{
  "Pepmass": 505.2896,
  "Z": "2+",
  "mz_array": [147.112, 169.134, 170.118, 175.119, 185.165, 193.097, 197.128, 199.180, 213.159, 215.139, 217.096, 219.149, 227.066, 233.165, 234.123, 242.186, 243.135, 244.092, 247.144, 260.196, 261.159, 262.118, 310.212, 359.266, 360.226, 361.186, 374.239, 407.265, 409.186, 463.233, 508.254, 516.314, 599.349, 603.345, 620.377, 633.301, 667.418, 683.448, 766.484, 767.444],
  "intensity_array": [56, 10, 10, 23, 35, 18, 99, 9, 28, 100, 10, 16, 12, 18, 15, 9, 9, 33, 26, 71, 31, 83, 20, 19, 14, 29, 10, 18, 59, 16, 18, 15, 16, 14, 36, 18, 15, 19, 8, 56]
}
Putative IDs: {"DQVFIFLK": 0.90, "EIFNFVLK": 0.05}
Modified residues: none
Theoretical neutral mass: 1008.5644 Da
Precursor mass error: +0.2 ppm
Explained intensity: 20%
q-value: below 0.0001
Protein match: General transcription factor 3C polypeptide 1 (GTF3C1, Q12789)
Neutral mass: 1008.565 Da
Identified fragments, assuming the first: y1 147.112, b2-NH3 227.066, y2-H2O 242.186, b2 244.092, y2 260.196, y3 407.265, y5 667.418, y6 766.484

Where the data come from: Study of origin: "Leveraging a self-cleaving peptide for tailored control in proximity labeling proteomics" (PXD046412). Derived from Homo sapiens. The sample: material: cells; extract: streptavidin pull-down of biotinylated proteins. The peptides come from proteins digested with trypsin. The experiment used Q Exactive HF as its mass spectrometer. Peaks come from MaxQuant's processed lists, in which most multiply charged fragments are given as 1+.